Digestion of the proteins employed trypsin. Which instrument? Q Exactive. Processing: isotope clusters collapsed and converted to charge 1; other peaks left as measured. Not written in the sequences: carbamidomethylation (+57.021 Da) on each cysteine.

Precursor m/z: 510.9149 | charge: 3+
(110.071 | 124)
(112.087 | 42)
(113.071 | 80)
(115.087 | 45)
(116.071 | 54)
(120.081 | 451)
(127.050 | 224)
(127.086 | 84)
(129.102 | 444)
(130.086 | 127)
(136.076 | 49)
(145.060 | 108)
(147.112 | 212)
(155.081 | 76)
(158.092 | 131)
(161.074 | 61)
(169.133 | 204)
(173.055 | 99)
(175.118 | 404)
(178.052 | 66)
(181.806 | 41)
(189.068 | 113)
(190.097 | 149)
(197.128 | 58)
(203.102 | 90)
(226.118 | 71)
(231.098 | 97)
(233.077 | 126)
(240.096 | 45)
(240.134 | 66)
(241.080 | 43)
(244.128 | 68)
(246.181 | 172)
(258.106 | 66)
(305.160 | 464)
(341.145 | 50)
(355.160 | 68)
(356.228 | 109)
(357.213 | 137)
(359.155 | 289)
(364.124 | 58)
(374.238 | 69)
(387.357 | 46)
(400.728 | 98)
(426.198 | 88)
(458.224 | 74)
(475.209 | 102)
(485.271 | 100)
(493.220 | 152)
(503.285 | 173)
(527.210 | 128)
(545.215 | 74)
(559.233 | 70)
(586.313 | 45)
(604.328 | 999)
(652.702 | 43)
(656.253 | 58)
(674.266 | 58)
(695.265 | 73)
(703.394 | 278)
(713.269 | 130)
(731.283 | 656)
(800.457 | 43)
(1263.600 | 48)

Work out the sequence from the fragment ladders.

In neutral form, the 3+ precursor at m/z 510.9149 has a mass of 1529.723 Da.

The y-ion series, read from the C-terminus, with a start of 19.018 (water plus a proton):
y1 147.112: +128.094 = K
y2 246.181: +99.069 = V
y3 374.238: +128.057 = Q
y4 503.285: +129.047 = E
y5 604.328: +101.043 = T
y6 703.394: +99.066 = V
y7 800.457: +97.063 = P
The gap from the last y ion to the whole peptide (MH+) is 730.27, which corresponds to a stretch that the mass alone does not identify

b series read N-terminus first; origin at a proton (1.007):
b2 173.055: +172.048 = perhaps D + G (order unknown)
b 545.215: +372.160 = perhaps W + W
b 674.266: +129.051 = E
b 731.283: +57.017 = G

So far the sequence reads <gap 172.048><gap 372.160>EGPVTEQVK, with masses in place of the unread parts.

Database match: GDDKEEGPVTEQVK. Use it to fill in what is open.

172.048 = GD (calculated 172.048)
372.160 = DKE (calculated 372.164)
The whole peptide comes to 1529.721 Da, against 1529.723 measured.

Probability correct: 99%
Fragment assignments: 147.112 (y1), 246.181 (y2), 374.238 (y3), 503.285 (y4), 604.328 (y5), 703.394 (y6), 800.457 (y7), 400.728 (y7^2), 173.055 (b2), 545.215 (b5), 674.266 (b6), 731.283 (b7), 129.102 (y1-H2O), 130.086 (y1-NH3), 356.228 (y3-H2O), 357.213 (y3-NH3), 485.271 (y4-H2O), 586.313 (y5-H2O), 527.210 (b5-H2O), 656.253 (b6-H2O), 713.269 (b7-H2O), 145.060 (a2), 127.086 (internal GP-CO), 155.081 (internal GP), 169.133 (internal PV-CO), 197.128 (internal PV), 203.102 (internal TE-CO), 231.098 (internal TE), 240.096 (internal EQ-H2O), 244.128 (internal DK), 258.106 (internal EQ), 359.155 (internal DDK), 458.224 (internal VTEQ)